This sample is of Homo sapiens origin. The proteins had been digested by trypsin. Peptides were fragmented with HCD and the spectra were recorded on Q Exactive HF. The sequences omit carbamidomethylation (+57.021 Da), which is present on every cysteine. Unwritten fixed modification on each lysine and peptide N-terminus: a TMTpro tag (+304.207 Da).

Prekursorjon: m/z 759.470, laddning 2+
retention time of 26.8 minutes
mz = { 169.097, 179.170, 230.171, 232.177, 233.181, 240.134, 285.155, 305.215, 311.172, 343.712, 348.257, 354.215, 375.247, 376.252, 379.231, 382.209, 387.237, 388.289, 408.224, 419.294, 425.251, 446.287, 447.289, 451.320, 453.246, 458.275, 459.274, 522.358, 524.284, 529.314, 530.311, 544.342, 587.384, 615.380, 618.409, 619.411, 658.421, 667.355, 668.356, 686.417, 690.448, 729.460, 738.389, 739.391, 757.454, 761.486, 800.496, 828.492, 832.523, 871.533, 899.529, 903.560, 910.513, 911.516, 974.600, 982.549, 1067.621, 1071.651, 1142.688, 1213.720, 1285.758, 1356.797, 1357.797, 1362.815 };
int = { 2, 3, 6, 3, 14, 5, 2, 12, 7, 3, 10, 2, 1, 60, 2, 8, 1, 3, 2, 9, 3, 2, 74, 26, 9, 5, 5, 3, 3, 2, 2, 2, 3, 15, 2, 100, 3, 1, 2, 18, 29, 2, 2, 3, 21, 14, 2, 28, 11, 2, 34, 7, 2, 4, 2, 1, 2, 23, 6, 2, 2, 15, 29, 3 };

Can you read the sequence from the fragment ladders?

The 2+ precursor at m/z 759.470 corresponds to a neutral mass of 1516.925 Da.

y series read C-terminus first; origin at water plus a proton (19.018):
y1 451.320: +432.302 = K(+304.21)
y2 522.358: +71.038 = A
y3 619.411: +97.053 = P
y4 690.448: +71.037 = A
y5 761.486: +71.038 = A
y6 832.523: +71.037 = A
y7 903.560: +71.037 = A
y8 974.600: +71.040 = A
y9 1071.651: +97.051 = P
y10 1142.688: +71.037 = A
Last y ion to MH+: 375.24 = A with the terminal +304.21

b series, read from the N-terminus, beginning at a proton (1.007):
b1 376.252: +375.245 = A with the terminal +304.21
b2 447.289: +71.037 = A
b3 544.342: +97.053 = P
b4 615.380: +71.038 = A
b5 686.417: +71.037 = A
b6 757.454: +71.037 = A
b7 828.492: +71.038 = A
b8 899.529: +71.037 = A
b10 1067.621: +168.092 = a gap that may be A + P (this step gives no order)
Last b ion to MH+ minus water: 432.30 = K(+304.21)

For the matched peptide, AAPAAAAAPAK, the calculated mass is 1516.922 Da.

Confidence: 99%
Peak labels:
m/z 451.320: y1
m/z 522.358: y2
m/z 619.411: y3
m/z 690.448: y4
m/z 761.486: y5
m/z 832.523: y6
m/z 903.560: y7
m/z 974.600: y8
m/z 1071.651: y9
m/z 1142.688: y10
m/z 376.252: b1
m/z 447.289: b2
m/z 544.342: b3
m/z 615.380: b4
m/z 686.417: b5
m/z 757.454: b6
m/z 828.492: b7
m/z 899.529: b8
m/z 1067.621: b10
m/z 348.257: a1
m/z 419.294: a2
m/z 587.384: a4
m/z 658.421: a5
m/z 729.460: a6
m/z 800.496: a7
m/z 871.533: a8
m/z 169.097: int AP
m/z 240.134: int APA
m/z 285.155: int AAAA
m/z 311.172: int APAA
m/z 382.209: int PAAAA
m/z 453.246: int PAAAAA
m/z 305.215: cleaved tag